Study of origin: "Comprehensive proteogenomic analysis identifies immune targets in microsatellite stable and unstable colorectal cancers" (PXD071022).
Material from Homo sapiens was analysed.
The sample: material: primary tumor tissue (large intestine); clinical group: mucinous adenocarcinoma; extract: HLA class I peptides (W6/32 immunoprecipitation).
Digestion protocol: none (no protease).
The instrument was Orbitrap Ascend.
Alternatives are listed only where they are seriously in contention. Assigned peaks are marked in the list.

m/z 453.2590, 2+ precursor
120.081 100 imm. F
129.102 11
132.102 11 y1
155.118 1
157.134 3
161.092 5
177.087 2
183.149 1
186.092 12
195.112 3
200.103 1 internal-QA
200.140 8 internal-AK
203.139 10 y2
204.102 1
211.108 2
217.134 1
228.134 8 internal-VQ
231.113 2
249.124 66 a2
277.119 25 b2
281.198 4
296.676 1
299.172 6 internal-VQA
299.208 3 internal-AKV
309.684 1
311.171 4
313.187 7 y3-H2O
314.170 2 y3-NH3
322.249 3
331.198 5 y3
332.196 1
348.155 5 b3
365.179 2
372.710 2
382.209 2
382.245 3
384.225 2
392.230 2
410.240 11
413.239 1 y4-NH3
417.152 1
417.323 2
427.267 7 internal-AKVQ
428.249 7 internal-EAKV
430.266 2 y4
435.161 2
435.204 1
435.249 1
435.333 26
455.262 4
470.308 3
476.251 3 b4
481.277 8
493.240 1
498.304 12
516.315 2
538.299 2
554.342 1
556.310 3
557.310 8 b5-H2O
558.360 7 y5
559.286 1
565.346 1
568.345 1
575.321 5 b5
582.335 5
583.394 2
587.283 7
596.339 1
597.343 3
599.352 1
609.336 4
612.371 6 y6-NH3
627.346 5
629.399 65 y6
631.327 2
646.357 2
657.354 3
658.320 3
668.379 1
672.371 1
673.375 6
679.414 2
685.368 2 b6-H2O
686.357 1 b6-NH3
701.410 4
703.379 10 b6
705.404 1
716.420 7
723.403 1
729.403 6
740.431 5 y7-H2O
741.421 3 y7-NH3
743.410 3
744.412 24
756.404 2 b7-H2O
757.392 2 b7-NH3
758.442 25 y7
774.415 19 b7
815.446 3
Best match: FEAKVQAL
Posterior probability: 0.50
Close rivals: FEAKVQAI (0.50)
I/L variants: identical fragment masses.